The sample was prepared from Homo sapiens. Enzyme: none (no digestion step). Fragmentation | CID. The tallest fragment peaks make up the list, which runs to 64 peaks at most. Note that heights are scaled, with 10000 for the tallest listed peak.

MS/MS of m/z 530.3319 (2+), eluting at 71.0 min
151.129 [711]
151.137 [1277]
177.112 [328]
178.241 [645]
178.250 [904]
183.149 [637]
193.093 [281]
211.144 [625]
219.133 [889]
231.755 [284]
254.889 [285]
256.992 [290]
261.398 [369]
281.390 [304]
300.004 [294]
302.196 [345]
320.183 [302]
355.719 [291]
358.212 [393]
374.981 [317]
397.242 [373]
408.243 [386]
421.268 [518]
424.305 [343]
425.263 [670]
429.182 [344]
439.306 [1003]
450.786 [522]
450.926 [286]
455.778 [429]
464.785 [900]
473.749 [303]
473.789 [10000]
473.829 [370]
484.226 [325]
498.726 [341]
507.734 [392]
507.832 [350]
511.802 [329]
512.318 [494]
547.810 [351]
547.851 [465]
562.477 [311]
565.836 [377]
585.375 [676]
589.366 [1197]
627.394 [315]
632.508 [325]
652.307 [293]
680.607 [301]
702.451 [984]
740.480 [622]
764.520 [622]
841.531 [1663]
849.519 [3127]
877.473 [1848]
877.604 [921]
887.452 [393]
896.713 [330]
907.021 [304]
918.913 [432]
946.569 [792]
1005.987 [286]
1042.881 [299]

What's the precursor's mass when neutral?
That works out to 1058.649 Da: (m/z − 1.00728) × 2.

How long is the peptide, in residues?
The peptide is 9 residues long.

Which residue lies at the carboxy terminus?
Leucine or isoleucine [L/I].

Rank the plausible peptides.
LPFLRITSL
Confidence in the match: 99%
Also possible: none close

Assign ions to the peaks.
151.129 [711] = unknown
151.137 [1277] = unknown
177.112 [328] = unknown
178.241 [645] = unknown
178.250 [904] = unknown
183.149 [637] = a2+
193.093 [281] = unknown
211.144 [625] = b2+
219.133 [889] = y2+
231.755 [284] = unknown
254.889 [285] = unknown
256.992 [290] = unknown
261.398 [369] = unknown
281.390 [304] = unknown
300.004 [294] = unknown
302.196 [345] = unknown
320.183 [302] = y3+
355.719 [291] = unknown
358.212 [393] = b3+
374.981 [317] = unknown
397.242 [373] = unknown
408.243 [386] = unknown
421.268 [518] = b7++
424.305 [343] = unknown
425.263 [670] = y7++
429.182 [344] = unknown
439.306 [1003] = unknown
450.786 [522] = unknown
450.926 [286] = unknown
455.778 [429] = b8-H2O++
464.785 [900] = b8++
473.749 [303] = unknown
473.789 [10000] = y8++
473.829 [370] = unknown
484.226 [325] = unknown
498.726 [341] = unknown
507.734 [392] = unknown
507.832 [350] = unknown
511.802 [329] = unknown
512.318 [494] = unknown
547.810 [351] = unknown
547.851 [465] = unknown
562.477 [311] = unknown
565.836 [377] = unknown
585.375 [676] = unknown
589.366 [1197] = y5+
627.394 [315] = b5+
632.508 [325] = unknown
652.307 [293] = unknown
680.607 [301] = unknown
702.451 [984] = y6+
740.480 [622] = b6+
764.520 [622] = unknown
841.531 [1663] = b7+
849.519 [3127] = y7+
877.473 [1848] = unknown
877.604 [921] = unknown
887.452 [393] = unknown
896.713 [330] = unknown
907.021 [304] = unknown
918.913 [432] = unknown
946.569 [792] = y8+
1005.987 [286] = unknown
1042.881 [299] = unknown